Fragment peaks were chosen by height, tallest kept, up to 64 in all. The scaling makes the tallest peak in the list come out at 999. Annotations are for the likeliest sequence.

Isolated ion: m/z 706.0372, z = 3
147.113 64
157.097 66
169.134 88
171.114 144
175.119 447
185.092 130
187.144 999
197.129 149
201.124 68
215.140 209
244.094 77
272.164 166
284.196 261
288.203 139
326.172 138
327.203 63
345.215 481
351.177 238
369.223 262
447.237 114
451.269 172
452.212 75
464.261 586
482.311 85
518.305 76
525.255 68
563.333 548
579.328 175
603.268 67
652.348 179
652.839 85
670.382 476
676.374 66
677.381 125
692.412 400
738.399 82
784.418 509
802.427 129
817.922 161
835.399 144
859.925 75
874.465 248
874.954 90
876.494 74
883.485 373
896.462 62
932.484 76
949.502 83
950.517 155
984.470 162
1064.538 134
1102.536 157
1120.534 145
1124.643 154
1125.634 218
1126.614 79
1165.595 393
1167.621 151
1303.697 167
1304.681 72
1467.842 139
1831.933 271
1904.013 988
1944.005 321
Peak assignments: 784.418 is y7+; 345.215 is y3+; 670.382 is y6+; 883.485 is y8+; 1102.536 is b12-H2O+; 1124.643 is y11+; 1120.534 is b12+; 603.268 is b6-NH3+; 147.113 is y1+; 327.203 is y3-H2O+
Putative peptide: QGYGLTEATAGAIVNPIDPTK, 0.90
Chemical formula: C93H150N24O32; Share of listed intensity explained: 19%; Neutral mass: 2115.090 Da; Residues whose order the peaks leave open: Q1-A10, G11-A12, P16-D18, P19-T20

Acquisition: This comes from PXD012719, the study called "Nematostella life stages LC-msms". The sample analysed here came from Nematostella vectensis. The protein sample was treated with trypsin for digestion. The peptides were measured on Q Exactive. Processing: isotope clusters collapsed and converted to charge 1; other peaks left as measured.